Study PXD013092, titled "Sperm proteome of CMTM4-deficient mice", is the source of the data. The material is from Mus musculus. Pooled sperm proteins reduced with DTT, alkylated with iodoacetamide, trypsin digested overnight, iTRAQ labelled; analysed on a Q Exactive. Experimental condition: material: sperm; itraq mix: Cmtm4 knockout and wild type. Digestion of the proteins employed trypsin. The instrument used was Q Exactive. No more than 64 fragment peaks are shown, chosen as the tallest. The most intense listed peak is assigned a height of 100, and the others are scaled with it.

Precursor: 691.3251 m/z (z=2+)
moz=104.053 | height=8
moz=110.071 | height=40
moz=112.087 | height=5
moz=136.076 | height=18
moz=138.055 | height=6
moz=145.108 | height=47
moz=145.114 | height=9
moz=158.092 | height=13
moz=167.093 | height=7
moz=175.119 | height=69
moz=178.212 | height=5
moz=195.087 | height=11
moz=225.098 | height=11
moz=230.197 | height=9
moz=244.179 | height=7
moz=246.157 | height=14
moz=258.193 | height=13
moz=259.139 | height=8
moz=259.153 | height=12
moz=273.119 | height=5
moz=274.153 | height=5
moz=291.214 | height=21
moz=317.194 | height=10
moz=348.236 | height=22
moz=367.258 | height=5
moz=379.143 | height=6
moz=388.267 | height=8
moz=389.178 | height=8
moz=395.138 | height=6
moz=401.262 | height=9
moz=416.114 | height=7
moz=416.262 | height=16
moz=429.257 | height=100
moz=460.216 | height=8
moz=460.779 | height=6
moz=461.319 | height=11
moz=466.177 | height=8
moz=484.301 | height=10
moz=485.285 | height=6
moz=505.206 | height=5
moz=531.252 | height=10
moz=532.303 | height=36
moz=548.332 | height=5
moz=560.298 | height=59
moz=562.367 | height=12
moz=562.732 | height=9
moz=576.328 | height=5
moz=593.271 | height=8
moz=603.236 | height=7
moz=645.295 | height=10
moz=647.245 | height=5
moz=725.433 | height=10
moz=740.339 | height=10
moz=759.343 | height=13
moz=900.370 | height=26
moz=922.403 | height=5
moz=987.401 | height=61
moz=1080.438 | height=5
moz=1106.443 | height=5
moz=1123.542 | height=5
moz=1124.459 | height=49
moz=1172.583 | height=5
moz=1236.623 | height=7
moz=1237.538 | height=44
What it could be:
1) (+144.10)-IHSC(+57.02)FAMTDR, confident
Chemical formula: C55[13C]3H92N17[15N]O17S2
Calculated mass: 1380.6400 Da
Error: -3.2 ppm
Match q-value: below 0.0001
From protein: Acyl-Coenzyme A dehydrogenase family, member 12 (Acad12, D3Z7X0)
Taxon: Mus musculus
Neutral mass: 1380.636 Da
Stretches of unproven order: A6-D9
Assigned peaks:
| m/z | ion |
|---|---|
| 175.119 | y1 |
| 987.401 | y8 |
| 1124.459 | y9 |
| 145.108 | cleaved tag |
| 110.071 | H immonium |
| 900.370 | y7 |
| 258.193 | b1 |
| 158.092 | y1-NH3 |
| 740.339 | y6 |
| 562.732 | y9 2+ |
| 230.197 | a1 |
| 593.271 | y5 |
| 104.053 | M immonium |
| 466.177 | internal SC(+57.02)FA |
| 379.143 | internal C(+57.02)FA |
| 395.138 | internal SC(+57.02)F |
| 1106.443 | y9-H2O |
| 367.258 | a2 |
| 112.087 | R-NH3 immonium |
| 505.206 | y4-NH3 |
| 273.119 | y2-NH3 |